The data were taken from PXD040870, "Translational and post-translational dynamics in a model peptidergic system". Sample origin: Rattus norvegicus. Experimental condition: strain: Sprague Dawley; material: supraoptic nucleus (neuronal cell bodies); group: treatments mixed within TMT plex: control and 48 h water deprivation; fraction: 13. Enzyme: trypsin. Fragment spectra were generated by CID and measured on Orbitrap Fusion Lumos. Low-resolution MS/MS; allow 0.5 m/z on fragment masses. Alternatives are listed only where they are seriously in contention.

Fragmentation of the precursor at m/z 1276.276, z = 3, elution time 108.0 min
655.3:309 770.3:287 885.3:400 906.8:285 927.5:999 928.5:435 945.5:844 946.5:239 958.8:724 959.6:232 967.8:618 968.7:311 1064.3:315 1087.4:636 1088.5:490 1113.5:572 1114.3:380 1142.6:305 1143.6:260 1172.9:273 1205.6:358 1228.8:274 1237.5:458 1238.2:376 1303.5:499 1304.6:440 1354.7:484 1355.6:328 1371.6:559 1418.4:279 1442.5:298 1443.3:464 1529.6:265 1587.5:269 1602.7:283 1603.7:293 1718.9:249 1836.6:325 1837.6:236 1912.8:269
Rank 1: (tmtpro)-GYSSLDQSPDEK(tmtpro)PLVALDTDSDDDFDMSR
Est. probability: 90%
Other contenders: -
Mods: a TMTpro tag on the N-terminus and a TMTpro tag on K12
Formula: C150[13C]14H254N36[15N]4O62S
Intensity explained: 63%
Cleavages seen: 12 of 28
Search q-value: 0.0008
Taxon: Rattus norvegicus
Precursor neutral mass: 3825.806 Da
Order not fixed by the main ion series: G1-D6, Q7-S8, P9-D10, P13-V15, A16-L17, T19-D20, S21-D22, F25-R29
Assigned peaks: 655.3: y5, 770.3: y6, 885.3: y7, 927.5: b6, 928.5: b6 13C, 958.8: b12 2+, 967.8: y23 3+, 1087.4: y9, 1088.5: y9 13C, 1113.5: b15 2+, 1142.6: b8, 1143.6: b8 13C, 1172.9: y18 2+, 1205.6: b17 2+, 1237.5: y19 2+, 1303.5: y11, 1304.6: y11 13C, 1354.7: b10, 1355.6: b10 13C, 1418.4: y12, 1529.6: b23 2+, 1602.7: y14, 1603.7: y14 13C